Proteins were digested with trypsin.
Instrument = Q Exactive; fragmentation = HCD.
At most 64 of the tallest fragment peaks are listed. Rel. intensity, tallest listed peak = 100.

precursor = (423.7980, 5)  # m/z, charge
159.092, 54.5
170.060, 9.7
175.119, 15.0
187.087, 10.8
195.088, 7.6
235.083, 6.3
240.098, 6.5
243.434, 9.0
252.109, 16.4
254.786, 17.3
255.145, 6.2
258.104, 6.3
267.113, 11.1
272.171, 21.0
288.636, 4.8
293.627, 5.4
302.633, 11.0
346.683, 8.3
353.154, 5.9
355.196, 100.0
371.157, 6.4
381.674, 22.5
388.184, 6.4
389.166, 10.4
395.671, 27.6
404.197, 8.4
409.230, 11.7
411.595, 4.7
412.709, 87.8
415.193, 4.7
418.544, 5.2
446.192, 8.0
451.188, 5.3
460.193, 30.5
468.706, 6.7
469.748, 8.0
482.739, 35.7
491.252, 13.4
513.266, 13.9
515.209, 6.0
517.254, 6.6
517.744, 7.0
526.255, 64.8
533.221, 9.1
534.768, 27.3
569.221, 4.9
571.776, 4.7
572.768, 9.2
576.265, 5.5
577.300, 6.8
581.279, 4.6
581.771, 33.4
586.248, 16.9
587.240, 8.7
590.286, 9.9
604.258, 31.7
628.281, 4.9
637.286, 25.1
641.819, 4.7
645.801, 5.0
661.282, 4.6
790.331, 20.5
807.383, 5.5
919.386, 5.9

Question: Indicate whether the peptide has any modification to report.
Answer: Yes, it carries citrullination on R11.

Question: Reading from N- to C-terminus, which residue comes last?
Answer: Arginine [R].

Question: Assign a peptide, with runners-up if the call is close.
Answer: NHHGSAWEQSR[+0.9840]DGSRHPR 90%

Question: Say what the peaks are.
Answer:
- Imm-W, 159.092
- y(1), 175.119
- b(3)^2, 195.088
- b(2)-17, 235.083
- b(2), 252.109
- y(2)-17, 255.145
- b(5)^2, 267.113
- y(2), 272.171
- b(6)-18^2, 293.627
- b(6)^2, 302.633
- y(6)-17^2, 346.683
- int(HGSA), 353.154
- y(6)^2, 355.196
- b(3)-18, 371.157
- b(3), 389.166
- b(7)^2, 395.671
- y(7)-17^2, 404.197
- y(3), 409.230
- y(7)^2, 412.709
- b(4), 446.192
- b(8)-18^2, 451.188
- b(8)^2, 460.193
- y(8)-17^2, 482.739
- y(8)^2, 491.252
- b(5)-18, 515.209
- y(9)-17^2, 526.255
- b(5), 533.221
- y(9)^2, 534.768
- y(15)^3, 576.265
- b(6)-18, 586.248
- y(10)-17^2, 590.286
- b(6), 604.258
- b(7), 790.331
- y(7)-17, 807.383
- b(8), 919.386